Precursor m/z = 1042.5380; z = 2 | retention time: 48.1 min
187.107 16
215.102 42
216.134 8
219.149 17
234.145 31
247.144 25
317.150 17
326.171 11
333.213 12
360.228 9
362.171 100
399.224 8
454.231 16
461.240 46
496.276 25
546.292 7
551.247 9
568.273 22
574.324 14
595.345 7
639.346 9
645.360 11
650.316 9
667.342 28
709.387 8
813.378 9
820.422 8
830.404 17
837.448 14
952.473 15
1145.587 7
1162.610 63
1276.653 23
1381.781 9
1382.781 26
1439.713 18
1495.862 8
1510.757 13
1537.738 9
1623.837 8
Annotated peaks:
y2 +SK	234.145
y3 +V	333.213
y4 +Y	496.276
y5 +V	595.345
y6 +N	709.387
y7 +Q	837.448
y8 +D	952.473
y10 +PL	1162.610
y11 +N	1276.653
y12 +Y	1439.713
y13 +A	1510.757
y14 +L	1623.837
b2 +DV	215.102
b3 +F	362.171
b4 +V	461.240
b5 +L	574.324
b6 +A	645.360
y2-H2O	216.134
y7-NH3	820.422
y10-NH3	1145.587
a2	187.107
internal VF-CO	219.149
internal VF	247.144
internal PLD	326.171
internal FVL	360.228
internal PLDQ	454.231
internal PLDQN	568.273
internal PLDQNV	667.342
Leading candidate: DVFVLAYNPLDQNVYVSK - very strong
Mods: none | Chemical formula: C97H146N22O29 | Calculated monoisotopic mass: 2083.0626 Da | Mass error: -0.6 ppm | Explained intensity: 82% | Protein match: Chalcone isomerase domain-containing protein (Fjoh_0456, A5FMS3) | Residues: 136-153 | Species: Flavobacterium johnsoniae | Stretches of unproven order: D1-V2, P9-L10, S17-K18

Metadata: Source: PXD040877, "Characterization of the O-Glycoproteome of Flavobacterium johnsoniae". The origin of the sample is Flavobacterium johnsoniae UW101. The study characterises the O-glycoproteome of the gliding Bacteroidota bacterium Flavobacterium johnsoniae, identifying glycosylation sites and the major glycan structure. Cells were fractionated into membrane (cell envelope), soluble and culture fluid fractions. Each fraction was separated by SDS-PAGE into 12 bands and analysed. Conditions of this sample: strain: UW101; extract: SDS-PAGE gel bands, trypsin digest. Enzyme: trypsin. MS instrument: Orbitrap Fusion Lumos.